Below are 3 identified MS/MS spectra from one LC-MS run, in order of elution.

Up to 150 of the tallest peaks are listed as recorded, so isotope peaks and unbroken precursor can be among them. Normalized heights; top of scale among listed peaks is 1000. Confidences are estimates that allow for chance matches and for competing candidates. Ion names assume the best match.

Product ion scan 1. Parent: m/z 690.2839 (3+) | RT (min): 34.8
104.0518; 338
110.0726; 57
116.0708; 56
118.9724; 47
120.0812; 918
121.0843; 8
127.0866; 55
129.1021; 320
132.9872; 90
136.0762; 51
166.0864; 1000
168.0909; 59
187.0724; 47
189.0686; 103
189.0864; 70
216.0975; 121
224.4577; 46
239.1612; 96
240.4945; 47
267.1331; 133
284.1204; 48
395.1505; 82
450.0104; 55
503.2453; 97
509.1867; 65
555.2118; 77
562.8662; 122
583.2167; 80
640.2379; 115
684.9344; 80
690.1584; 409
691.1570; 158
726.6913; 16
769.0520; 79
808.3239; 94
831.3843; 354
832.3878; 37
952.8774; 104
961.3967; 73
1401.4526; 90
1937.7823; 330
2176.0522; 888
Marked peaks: 104.0518 = imm M, 110.0726 = imm H, 120.0812 = imm F, 121.0843 = imm F isotope, 136.0762 = imm Y, 166.0864 = y1, 187.0724 = EG internal, 189.0686 = b2, 267.1331 = y2, 395.1505 = PC[Carbamidomethyl]H internal, 555.2118 = b10++, 583.2167 = b5, 640.2379 = b6, 831.3843 = y7, 832.3878 = y7 isotope, 1937.7823 = y17
Sequence: MGPC[Carbamidomethyl]HGPEENEYKSEGTF
Confidence: strong
Next best: none close

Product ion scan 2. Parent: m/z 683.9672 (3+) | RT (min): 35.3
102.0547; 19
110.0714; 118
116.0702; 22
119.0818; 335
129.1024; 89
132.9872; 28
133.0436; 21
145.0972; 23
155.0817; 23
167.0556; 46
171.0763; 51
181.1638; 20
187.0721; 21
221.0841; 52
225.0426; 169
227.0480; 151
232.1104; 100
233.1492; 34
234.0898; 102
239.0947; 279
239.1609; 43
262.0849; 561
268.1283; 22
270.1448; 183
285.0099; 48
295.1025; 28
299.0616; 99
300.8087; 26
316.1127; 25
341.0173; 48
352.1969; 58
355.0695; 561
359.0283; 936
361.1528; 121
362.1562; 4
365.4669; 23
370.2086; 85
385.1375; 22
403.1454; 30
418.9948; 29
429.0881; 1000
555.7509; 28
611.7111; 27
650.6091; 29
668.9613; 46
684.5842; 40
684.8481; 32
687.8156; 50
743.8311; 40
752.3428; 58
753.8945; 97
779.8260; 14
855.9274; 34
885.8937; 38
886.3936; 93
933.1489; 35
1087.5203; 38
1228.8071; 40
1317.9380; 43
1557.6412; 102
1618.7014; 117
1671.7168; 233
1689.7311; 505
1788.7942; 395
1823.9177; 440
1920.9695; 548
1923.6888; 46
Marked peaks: 102.0547 = imm E, 110.0714 = imm H, 133.0436 = imm C(cam), 233.1492 = y2, 234.0898 = a2, 262.0849 = b2, 316.1127 = ADE internal, 352.1969 = y3-H2O, 361.1528 = b3, 362.1562 = b3 isotope, 370.2086 = y3, 403.1454 = ADES internal, 687.8156 = y12++, 743.8311 = y13-NH3++, 752.3428 = y13++, 885.8937 = y16-H2O++, 886.3936 = y16-NH3++, 1087.5203 = y9, 1618.7014 = y14, 1671.7168 = y15-H2O, 1689.7311 = y15, 1788.7942 = y16
Sequence: TC[Carbamidomethyl]VADESAENC[Carbamidomethyl]DKSLHTL
Confidence: strong
Next best: none close

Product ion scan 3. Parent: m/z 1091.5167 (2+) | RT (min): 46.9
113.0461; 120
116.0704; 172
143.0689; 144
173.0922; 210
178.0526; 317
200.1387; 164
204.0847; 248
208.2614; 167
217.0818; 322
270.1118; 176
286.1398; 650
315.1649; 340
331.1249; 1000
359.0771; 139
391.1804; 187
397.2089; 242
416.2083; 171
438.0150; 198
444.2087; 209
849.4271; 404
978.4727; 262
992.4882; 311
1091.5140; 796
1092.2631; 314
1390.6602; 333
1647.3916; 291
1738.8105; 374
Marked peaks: 173.0922 = TA internal, 217.0818 = b2, 286.1398 = y3-H2O, 315.1649 = NIS internal, 331.1249 = b3, 391.1804 = y4, 444.2087 = b4, 849.4271 = y9, 978.4727 = y10, 1091.5140 = precursor++, 1390.6602 = y14, 1738.8105 = y17
Sequence: SENISNFNNALESKTAASGVE
Confidence: strong
Next best: none close

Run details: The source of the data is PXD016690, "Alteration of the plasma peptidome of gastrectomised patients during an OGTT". Taxon: Homo sapiens. Sample details: material: blood plasma; extract: acetonitrile precipitation and HLB solid-phase extraction (peptides). The peptides were analyzed without enzymatic digestion. Instrument of acquisition: Q Exactive.